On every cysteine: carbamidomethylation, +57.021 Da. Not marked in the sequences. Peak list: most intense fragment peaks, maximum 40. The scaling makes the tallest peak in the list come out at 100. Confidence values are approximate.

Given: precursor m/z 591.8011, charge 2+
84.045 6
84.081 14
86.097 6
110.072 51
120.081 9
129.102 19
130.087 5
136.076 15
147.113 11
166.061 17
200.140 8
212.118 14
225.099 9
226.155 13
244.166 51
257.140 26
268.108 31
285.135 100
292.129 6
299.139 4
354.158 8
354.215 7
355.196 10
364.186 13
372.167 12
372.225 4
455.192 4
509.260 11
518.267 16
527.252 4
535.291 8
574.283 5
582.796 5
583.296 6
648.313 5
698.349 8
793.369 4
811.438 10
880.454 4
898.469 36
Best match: FHSLYYQPK (near certain)
Theoretical neutral mass: 1181.5869 Da | Precursor error: +0.6 ppm | Explained intensity: 87% | Bonds covered: 8 of 8 | Species: Helicobacter pylori | Neutral mass: 1181.588 Da | Order not fixed by the main ion series: none
Peak identities: y1 = 147.113, y2 = 244.166, y3 = 372.225, y4 = 535.291, y5 = 698.349, y6 = 811.438, y7 = 898.469, y8²⁺ = 518.267, b2 = 285.135, b3 = 372.167, b5 = 648.313, y1-H2O = 129.102, y1-NH3 = 130.087, y2-H2O = 226.155, y3-H2O = 354.215, y3-NH3 = 355.196, y7-H2O = 880.454, y8-H2O²⁺ = 509.260, b3-H2O = 354.158, b6-H2O = 793.369, a2 = 257.140, p-H2O²⁺ = 582.796, HS internal = 225.099, YQ internal = 292.129, SLY internal = 364.186, YYQ internal = 455.192, SLYY internal = 527.252, imm. Q-NH3 = 84.045, imm. K-NH3 = 84.081, imm. L/I = 86.097, imm. H = 110.072, imm. F = 120.081, imm. Y = 136.076, p-H2O²⁺ iso1 = 583.296

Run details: The sample: organism: Helicobacter pylori. Digestion enzyme: trypsin.